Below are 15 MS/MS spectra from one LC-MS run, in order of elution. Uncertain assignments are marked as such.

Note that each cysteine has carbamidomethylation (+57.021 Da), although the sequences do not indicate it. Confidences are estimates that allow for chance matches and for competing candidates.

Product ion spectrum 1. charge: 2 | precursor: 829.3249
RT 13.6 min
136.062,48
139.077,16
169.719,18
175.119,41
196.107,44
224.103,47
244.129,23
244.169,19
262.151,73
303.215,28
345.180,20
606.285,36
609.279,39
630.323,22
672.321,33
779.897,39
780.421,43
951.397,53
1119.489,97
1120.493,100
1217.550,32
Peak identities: 175.119 = y1+, 262.151 = y2+, 606.285 = y6+, 951.397 = y9+, 1119.489 = y11+, 1120.493 = y11+ isotope
Proposed peptide: DTGS[+79.9663]PPASEEATGDSR isolated at M+1 (confidence 0.85); else DT[+79.9663]GSPPASEEATGDSR isolated at M+1 (confidence 0.05)
Precursor neutral mass: 1656.635 Da (M+1 peak)
Order taken from the database: D1-P5, P6-A7, S8-E10, A11-D14

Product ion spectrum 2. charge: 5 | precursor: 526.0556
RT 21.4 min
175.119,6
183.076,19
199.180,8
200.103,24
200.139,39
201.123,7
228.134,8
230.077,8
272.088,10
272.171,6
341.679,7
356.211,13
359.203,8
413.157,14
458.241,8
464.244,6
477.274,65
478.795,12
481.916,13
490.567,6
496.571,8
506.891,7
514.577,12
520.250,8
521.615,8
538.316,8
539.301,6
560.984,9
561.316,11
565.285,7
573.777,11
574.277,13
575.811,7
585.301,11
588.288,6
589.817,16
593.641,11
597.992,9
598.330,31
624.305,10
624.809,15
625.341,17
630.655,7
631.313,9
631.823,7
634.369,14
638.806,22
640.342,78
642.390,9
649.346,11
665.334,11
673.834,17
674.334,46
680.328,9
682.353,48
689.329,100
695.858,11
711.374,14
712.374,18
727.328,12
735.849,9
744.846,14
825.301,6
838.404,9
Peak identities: no ion series assigned
Proposed peptide: unknown
Precursor neutral mass: 2625.242 Da

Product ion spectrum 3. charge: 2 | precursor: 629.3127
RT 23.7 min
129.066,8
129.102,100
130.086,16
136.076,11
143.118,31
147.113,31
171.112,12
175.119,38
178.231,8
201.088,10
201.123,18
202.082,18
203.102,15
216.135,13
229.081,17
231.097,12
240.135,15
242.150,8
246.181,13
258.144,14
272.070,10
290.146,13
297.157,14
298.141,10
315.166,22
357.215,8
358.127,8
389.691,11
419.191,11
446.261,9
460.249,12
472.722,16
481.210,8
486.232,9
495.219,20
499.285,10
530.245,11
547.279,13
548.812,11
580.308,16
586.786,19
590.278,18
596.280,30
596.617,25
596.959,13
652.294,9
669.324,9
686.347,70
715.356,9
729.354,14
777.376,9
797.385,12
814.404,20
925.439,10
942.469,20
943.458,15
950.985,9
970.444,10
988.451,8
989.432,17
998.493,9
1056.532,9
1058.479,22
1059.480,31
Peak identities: 175.119 = y1+, 202.082 = b2+, 290.146 = y2+, 297.157 = b3-H2O+, 298.141 = b3-NH3+, 315.166 = b3+, 460.249 = y4+, 652.294 = b6-NH3+, 669.324 = b6+, 686.347 = y6+, 797.385 = y7-NH3+, 814.404 = y7+, 925.439 = y8-H2O+, 1056.532 = y9+
Proposed peptide: NSLQ[+0.9840]QPEGIDR (confidence 0.90); else NSLQQPEGIDR isolated at M+1 (confidence 0.05)
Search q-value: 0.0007
Precursor neutral mass: 1256.611 Da
Order taken from the database: N1-S2, G8-I9

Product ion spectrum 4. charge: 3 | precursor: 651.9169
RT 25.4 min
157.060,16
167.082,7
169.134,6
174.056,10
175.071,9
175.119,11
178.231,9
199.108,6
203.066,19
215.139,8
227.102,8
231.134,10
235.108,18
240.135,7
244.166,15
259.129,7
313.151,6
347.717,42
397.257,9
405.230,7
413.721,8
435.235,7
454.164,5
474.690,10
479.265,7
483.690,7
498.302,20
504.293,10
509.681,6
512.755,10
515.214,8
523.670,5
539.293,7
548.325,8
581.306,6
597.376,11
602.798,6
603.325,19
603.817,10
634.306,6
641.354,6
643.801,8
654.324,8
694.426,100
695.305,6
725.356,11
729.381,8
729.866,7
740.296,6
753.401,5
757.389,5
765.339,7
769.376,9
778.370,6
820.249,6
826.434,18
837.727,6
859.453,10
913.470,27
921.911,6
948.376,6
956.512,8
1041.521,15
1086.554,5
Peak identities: 175.071 = a2+, 203.066 = b2+, 347.717 = y6++, 397.257 = y3+, 435.235 = internal-PVTH, 498.302 = y4+, 515.214 = b5-H3PO4+, 597.376 = y5+, 694.426 = y6+
Proposed peptide: SDDS[+79.9663]KSS[+79.9663]S[+79.9663]PEPVTHLK (confidence 0.20); else SDDS[+79.9663]KS[+79.9663]SS[+79.9663]PEPVTHLK (confidence 0.20); else SDDSKS[+79.9663]S[+79.9663]S[+79.9663]PEPVTHLK (confidence 0.15); else SDDS[+79.9663]KS[+79.9663]S[+79.9663]SPEPVTHLK (confidence 0.05)
Precursor neutral mass: 1952.729 Da

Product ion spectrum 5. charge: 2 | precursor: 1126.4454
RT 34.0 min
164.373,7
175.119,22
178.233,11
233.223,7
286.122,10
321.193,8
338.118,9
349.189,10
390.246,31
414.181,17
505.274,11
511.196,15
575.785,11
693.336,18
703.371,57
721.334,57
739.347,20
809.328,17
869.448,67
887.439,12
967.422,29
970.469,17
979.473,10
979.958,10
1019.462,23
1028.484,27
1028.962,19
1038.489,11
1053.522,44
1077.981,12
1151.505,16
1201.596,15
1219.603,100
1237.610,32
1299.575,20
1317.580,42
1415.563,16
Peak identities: 175.119 = y1+, 286.122 = b3+, 390.246 = y3+, 505.274 = y4+, 703.371 = y6+, 739.347 = b8-H3PO4+, 869.448 = y8-H3PO4+, 967.422 = y8+, 1053.522 = y10-H3PO4+, 1151.505 = y10+, 1317.580 = y12-H3PO4+, 1415.563 = y12+
Proposed peptide: MGPS[+79.9663]SSPIPS[+79.9663]PSPS[+79.9663]PTDSKR (confidence 0.30); else MGPSSS[+79.9663]PIPS[+79.9663]PSPS[+79.9663]PTDSKR (confidence 0.30); else MGPSS[+79.9663]SPIPS[+79.9663]PSPS[+79.9663]PTDSKR (confidence 0.30)
Precursor neutral mass: 2250.876 Da

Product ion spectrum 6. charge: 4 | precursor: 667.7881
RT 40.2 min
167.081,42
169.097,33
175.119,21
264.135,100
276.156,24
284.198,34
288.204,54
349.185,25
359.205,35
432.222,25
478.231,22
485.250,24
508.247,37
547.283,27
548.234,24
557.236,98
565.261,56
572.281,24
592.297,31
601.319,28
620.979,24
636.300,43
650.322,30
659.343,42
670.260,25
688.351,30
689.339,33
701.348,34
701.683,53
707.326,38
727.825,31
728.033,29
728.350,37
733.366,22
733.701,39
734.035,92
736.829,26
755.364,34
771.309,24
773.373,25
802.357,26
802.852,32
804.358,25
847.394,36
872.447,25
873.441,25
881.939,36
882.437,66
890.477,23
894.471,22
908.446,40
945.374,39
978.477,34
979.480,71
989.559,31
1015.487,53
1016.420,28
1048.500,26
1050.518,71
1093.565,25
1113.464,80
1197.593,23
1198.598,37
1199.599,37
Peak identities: 175.119 = y1+, 349.185 = y3+, 478.231 = y4+, 548.234 = y5-NH3+, 565.261 = y5+, 636.300 = y6+, 727.825 = b12-H2O++, 736.829 = b12++, 802.357 = b13++, 802.852 = b13++ isotope, 1016.420 = b17++
Proposed peptide: VEEHS[+79.9663]PLERDSLMPSDEASESSR isolated at M+1 (confidence 0.80); else VEEHSPLERDS[+79.9663]LMPSDEASESSR isolated at M+1 (confidence 0.05)
Precursor neutral mass: 2667.123 Da (M+1 peak)

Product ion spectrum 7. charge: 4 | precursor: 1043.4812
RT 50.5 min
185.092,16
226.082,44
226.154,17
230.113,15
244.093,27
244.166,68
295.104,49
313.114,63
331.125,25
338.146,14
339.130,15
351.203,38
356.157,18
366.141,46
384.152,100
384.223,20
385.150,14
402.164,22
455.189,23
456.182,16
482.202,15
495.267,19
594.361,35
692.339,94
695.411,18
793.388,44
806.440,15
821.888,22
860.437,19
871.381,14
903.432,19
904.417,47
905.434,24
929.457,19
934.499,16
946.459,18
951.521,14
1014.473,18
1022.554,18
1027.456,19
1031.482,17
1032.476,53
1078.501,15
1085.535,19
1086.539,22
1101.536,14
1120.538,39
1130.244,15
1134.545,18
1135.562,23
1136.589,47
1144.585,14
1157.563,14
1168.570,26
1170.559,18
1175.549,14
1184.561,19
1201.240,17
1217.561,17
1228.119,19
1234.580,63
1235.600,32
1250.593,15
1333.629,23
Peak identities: 226.082 = b2-H2O+, 226.154 = y2-H2O+, 230.113 = internal-QT, 244.093 = b2+, 244.166 = y2+, 313.114 = b3-H2O+, 331.125 = b3+, 384.152 = b4-H2O+, 384.223 = y4-H3PO4+, 402.164 = b4+, 455.189 = b5-H2O+, 482.202 = y4+, 594.361 = y6-H3PO4+, 692.339 = y6+, 695.411 = y7-H3PO4+, 793.388 = y7+, 903.432 = y8-H2O+, 904.417 = y8-NH3+, 951.521 = y9-H3PO4+, 1022.554 = y10-H3PO4+, 1027.456 = b20-H3PO4++, 1031.482 = y9-H2O+, 1032.476 = y9-NH3+, 1120.538 = y10+, 1136.589 = y11-H3PO4+, 1217.561 = y11-NH3+, 1234.580 = y11+
Proposed peptide: ENSAAPS[+79.9663]PGRPQSAS[+79.9663]PAKEEQKSETLVNAQQTPLGT[+79.9663]PK (confidence 0.50); else ENSAAPSPGRPQS[+79.9663]AS[+79.9663]PAKEEQKSETLVNAQQTPLGT[+79.9663]PK (confidence 0.15); else ENSAAPS[+79.9663]PGRPQS[+79.9663]ASPAKEEQKSETLVNAQQTPLGT[+79.9663]PK (confidence 0.10)
Precursor neutral mass: 4169.896 Da

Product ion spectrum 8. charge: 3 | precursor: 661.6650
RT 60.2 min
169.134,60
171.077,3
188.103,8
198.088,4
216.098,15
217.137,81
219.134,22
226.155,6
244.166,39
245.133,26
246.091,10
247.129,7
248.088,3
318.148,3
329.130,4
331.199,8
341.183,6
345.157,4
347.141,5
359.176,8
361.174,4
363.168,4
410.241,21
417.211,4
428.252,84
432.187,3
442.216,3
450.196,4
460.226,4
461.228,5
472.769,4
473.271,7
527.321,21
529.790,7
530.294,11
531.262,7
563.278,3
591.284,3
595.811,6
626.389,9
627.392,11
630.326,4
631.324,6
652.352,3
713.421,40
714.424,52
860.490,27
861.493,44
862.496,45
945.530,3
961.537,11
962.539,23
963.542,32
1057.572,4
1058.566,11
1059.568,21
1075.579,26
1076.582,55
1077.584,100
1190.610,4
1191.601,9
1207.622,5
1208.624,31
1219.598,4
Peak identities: no ion series assigned
Proposed peptide: no peptide assigned
Precursor neutral mass: 1981.973 Da

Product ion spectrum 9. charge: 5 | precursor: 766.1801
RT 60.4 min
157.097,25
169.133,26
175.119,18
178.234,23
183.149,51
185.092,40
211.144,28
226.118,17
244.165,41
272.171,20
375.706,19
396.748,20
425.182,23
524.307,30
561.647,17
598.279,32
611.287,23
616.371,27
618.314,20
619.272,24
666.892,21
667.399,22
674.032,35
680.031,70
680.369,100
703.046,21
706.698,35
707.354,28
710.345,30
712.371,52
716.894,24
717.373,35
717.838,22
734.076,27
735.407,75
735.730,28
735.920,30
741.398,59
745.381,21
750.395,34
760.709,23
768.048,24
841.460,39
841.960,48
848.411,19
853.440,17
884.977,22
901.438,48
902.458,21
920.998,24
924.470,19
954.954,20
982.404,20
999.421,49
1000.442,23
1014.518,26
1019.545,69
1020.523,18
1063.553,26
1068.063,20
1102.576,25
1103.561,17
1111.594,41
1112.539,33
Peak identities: 175.119 = y1+, 272.171 = y2+, 396.748 = y7++, 524.307 = y10++, 616.371 = y12++, 666.892 = y13++, 667.399 = y13++ isotope, 706.698 = y20+++, 735.407 = y14++, 768.048 = y22+++, 841.460 = y16++, 841.960 = y16++ isotope, 1102.576 = y22-H3PO4++
Proposed peptide: IAKTPS[+79.9663]PPEEPSPLPSPTAS[+79.9663]PN[+0.9840]HTLAPASPAPVRPR isolated at M+1 (confidence 0.75)
Precursor neutral mass: 3825.864 Da (M+1 peak)

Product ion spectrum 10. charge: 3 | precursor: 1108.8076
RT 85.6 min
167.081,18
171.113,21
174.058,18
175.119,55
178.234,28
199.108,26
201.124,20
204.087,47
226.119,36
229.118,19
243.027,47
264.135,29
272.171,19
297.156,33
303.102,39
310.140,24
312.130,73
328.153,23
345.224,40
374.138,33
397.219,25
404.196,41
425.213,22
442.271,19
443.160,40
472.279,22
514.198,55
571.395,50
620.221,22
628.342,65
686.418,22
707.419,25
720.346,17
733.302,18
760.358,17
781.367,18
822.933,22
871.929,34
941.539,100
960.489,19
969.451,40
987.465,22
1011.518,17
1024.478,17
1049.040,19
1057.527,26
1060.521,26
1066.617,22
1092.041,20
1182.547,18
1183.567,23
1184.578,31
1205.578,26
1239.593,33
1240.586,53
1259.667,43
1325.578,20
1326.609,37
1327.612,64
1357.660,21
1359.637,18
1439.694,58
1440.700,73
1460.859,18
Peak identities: 175.119 = y1+, 345.224 = y3+, 571.395 = y5+, 620.221 = b6+, 686.418 = y6+, 733.302 = b7+, 941.539 = y9+, 1205.578 = y11+
Proposed peptide: DTSSNDINGGVEPTPSTVS[+79.9663]T[+79.9663]PS[+79.9663]PSADLLGLR (confidence 0.20); else DTSSNDINGGVEPT[+79.9663]PSTVS[+79.9663]TPS[+79.9663]PSADLLGLR (confidence 0.15); else DTSSNDINGGVEPT[+79.9663]PSTVST[+79.9663]PS[+79.9663]PSADLLGLR (confidence 0.10); else DTSSNDINGGVEPTPST[+79.9663]VST[+79.9663]PS[+79.9663]PSADLLGLR (confidence 0.05)
Precursor neutral mass: 3323.401 Da

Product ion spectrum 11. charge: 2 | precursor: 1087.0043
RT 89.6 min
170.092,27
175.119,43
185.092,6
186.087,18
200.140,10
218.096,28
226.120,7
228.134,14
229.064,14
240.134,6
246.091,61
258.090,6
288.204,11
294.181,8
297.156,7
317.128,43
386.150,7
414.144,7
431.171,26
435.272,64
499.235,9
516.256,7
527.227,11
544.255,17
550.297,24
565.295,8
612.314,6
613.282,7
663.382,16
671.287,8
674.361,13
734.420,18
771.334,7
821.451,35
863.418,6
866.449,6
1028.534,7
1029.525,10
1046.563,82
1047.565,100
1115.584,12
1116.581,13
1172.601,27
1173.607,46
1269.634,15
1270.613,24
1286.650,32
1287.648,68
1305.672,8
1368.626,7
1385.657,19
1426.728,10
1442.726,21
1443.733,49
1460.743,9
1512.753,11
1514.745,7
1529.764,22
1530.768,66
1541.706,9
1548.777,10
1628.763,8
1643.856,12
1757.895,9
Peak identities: 175.119 = y1+, 186.087 = internal-AN, 200.140 = internal-NL-CO, 218.096 = a2+, 226.120 = internal-PQ, 228.134 = internal-NL, 229.064 = b2-NH3+, 246.091 = b2+, 288.204 = y2+, 317.128 = b3+, 414.144 = b4-NH3+, 431.171 = b4+, 435.272 = y3+, 516.256 = a5+, 527.227 = b5-NH3+, 544.255 = b5+, 550.297 = y4+, 613.282 = b6-H2O+, 663.382 = y5+, 671.287 = b7-NH3+, 734.420 = y6+, 821.451 = y7+, 1046.563 = y9+, 1047.565 = y9+ isotope, 1115.584 = y10-H3PO4+, 1116.581 = y10-H3PO4+ isotope, 1172.601 = y11-H3PO4+, 1173.607 = y11-H3PO4+ isotope, 1286.650 = y12-H3PO4+, 1287.648 = y12-H3PO4+ isotope, 1442.726 = y14-H3PO4+, 1443.733 = y14-H3PO4+ isotope, 1529.764 = y15-H3PO4+, 1530.768 = y15-H3PO4+ isotope
Proposed peptide: NMANLSGVNGS[+79.9663]PQSALDFIR isolated at M+2 (confidence 0.99)
Precursor neutral mass: 2171.994 Da (M+2 peak)
Order taken from the database: N1-M2, S6-S11, P12-Q13

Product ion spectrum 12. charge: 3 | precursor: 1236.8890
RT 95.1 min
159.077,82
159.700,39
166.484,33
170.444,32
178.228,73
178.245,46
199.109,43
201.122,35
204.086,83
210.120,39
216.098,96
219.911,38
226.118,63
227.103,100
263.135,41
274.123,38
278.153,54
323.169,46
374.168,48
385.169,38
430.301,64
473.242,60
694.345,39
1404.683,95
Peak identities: no ion series assigned
Proposed peptide: none found
Precursor neutral mass: 3707.645 Da

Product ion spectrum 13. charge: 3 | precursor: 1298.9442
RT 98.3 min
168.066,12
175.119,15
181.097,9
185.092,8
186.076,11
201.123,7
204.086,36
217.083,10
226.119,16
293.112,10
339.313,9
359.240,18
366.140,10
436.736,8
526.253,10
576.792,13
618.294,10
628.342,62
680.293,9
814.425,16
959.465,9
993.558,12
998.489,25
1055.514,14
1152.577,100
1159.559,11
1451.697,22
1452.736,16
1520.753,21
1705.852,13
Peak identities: 175.119 = y1+, 185.092 = internal-PS, 201.123 = internal-IS, 293.112 = internal-YE, 359.240 = y3+, 576.792 = y11++, 628.342 = y6+, 814.425 = y7+, 998.489 = y9+, 1055.514 = y10+, 1152.577 = y11+, 1520.753 = y15-H3PO4+
Proposed peptide: TLYEEAEEASDISQQVANLAIS[+79.9663]PTTPGPSWPGDALR isolated at M+1 (confidence 0.40); else TLYEEAEEASDISQQVANLAISPTT[+79.9663]PGPSWPGDALR isolated at M+1 (confidence 0.15)
Precursor neutral mass: 3893.811 Da (M+1 peak)

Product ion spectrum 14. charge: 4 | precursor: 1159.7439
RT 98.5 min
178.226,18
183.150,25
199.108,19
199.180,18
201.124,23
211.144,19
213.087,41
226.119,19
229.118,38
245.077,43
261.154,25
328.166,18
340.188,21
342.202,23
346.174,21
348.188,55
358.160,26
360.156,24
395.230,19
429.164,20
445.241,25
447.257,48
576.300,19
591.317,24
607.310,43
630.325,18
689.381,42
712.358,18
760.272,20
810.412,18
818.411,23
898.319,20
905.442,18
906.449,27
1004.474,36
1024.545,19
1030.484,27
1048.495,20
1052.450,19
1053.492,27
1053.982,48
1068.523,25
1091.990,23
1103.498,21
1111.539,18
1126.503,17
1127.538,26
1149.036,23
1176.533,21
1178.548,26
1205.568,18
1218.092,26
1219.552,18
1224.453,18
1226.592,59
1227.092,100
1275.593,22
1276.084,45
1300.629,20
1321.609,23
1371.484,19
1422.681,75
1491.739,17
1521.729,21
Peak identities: 261.154 = y2+, 328.166 = internal-FPT-H2O, 340.188 = internal-PIE, 342.202 = internal-IID, 346.174 = internal-FPT, 348.188 = y3+, 358.160 = internal-IDE, 429.164 = b4-H3PO4+, 447.257 = y4+, 576.300 = y5+, 689.381 = y6+, 905.442 = y8+, 1004.474 = y18-H3PO4++, 1068.523 = y9+, 1127.538 = y20-H3PO4++, 1176.533 = y20++, 1226.592 = y22-H3PO4++, 1227.092 = y22-H3PO4++ isotope, 1275.593 = y22++, 1276.084 = y22++ isotope, 1321.609 = y34+++, 1371.484 = b12-H3PO4+, 1491.739 = y13-H2O+
Proposed peptide: ESET[+79.9663]FSDSS[+79.9663]PIEIIDEFPTFVS[+79.9663]AKDDSPKEYTDLEVSNK (confidence 0.60); else ESET[+79.9663]FSDS[+79.9663]SPIEIIDEFPTFVS[+79.9663]AKDDSPKEYTDLEVSNK (confidence 0.15); else ESET[+79.9663]FS[+79.9663]DSSPIEIIDEFPTFVS[+79.9663]AKDDSPKEYTDLEVSNK (confidence 0.10)
Precursor neutral mass: 4634.946 Da

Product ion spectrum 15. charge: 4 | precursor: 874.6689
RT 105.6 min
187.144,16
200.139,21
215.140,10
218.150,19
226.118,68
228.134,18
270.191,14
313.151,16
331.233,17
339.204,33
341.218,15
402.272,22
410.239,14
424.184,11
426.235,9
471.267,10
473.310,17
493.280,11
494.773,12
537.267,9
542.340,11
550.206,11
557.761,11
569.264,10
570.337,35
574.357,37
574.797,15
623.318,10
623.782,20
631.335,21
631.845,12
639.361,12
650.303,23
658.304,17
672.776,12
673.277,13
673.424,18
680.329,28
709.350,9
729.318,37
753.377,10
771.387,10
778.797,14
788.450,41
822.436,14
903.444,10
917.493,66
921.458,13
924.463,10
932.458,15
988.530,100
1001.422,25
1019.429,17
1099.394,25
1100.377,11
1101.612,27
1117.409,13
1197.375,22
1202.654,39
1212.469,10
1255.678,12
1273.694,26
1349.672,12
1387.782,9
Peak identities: 187.144 = internal-TL-CO, 200.139 = y2-H2O+, 215.140 = internal-TL, 218.150 = y2+, 226.118 = internal-PQ, 228.134 = internal-IN, 270.191 = b2+, 313.151 = internal-SPQ, 331.233 = y3+, 339.204 = internal-PQL, 341.218 = internal-INL, 402.272 = y4+, 410.239 = internal-PQLA, 426.235 = internal-SPQL, 471.267 = b4+, 473.310 = y5+, 494.773 = y10++, 542.340 = a5+, 570.337 = b5+, 574.357 = y6+, 639.361 = b6-H3PO4+, 672.776 = b12-H3PO4++, 673.277 = b12-H3PO4++ isotope, 673.424 = y7+, 729.318 = b13-H3PO4++, 788.450 = y8+, 917.493 = y9+, 988.530 = y10+, 1101.612 = y11+, 1117.409 = b10-H3PO4+, 1197.375 = b10-H2O+, 1202.654 = y12+, 1255.678 = y13-H2O+, 1273.694 = y13+
Proposed peptide: RLSNVS[+79.9663]S[+79.9663]S[+79.9663]GSINLLESPQLATLAEDVTAALAK (confidence 0.60); else RLSNVS[+79.9663]S[+79.9663]SGS[+79.9663]INLLESPQLATLAEDVTAALAK (confidence 0.10); else RLSNVS[+79.9663]SS[+79.9663]GS[+79.9663]INLLESPQLATLAEDVTAALAK (confidence 0.10)
Precursor neutral mass: 3494.646 Da

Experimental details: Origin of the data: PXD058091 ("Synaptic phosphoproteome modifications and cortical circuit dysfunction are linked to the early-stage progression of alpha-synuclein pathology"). organism=Mus musculus. The sample: strain: C57; material: sensorimotor cortex homogenate; treatment: alpha-synuclein preformed fibrils; time: 3 months post-injection; extract: phosphopeptide enrichment (PolyMAC). Protein digestion was performed with trypsin. Data were collected with HCD fragmentation on Orbitrap Fusion Lumos.